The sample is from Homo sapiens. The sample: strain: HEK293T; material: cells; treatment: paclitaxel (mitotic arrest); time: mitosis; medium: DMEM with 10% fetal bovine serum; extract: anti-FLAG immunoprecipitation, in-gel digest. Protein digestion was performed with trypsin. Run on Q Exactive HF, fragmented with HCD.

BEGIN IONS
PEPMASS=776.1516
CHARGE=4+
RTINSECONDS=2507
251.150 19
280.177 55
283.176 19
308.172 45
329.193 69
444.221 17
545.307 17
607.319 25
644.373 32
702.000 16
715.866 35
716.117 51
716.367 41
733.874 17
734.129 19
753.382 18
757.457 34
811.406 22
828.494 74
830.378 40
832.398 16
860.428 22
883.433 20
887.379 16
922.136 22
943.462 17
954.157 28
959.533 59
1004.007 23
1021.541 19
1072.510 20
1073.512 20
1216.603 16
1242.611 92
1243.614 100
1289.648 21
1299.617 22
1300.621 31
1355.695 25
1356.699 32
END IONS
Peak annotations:
* 545.307 = y4
* 644.373 = y5 +V
* 757.457 = y6 +L
* 828.494 = y7 +A
* 959.533 = y8 +M
* 1289.648 = y22++
Top candidate: [Carbamidomethyl]-GLAPKFDTTFESARPTQTHMALVQLER (confidence 15%); else GLAPK[Carbamidomethyl]FDTTFESARPTQTHMALVQLER (confidence 10%); else GLAPKFDTTFESARPTQTH[Carbamidomethyl]MALVQLER (confidence 10%)
Same sequence; the site is what is uncertain.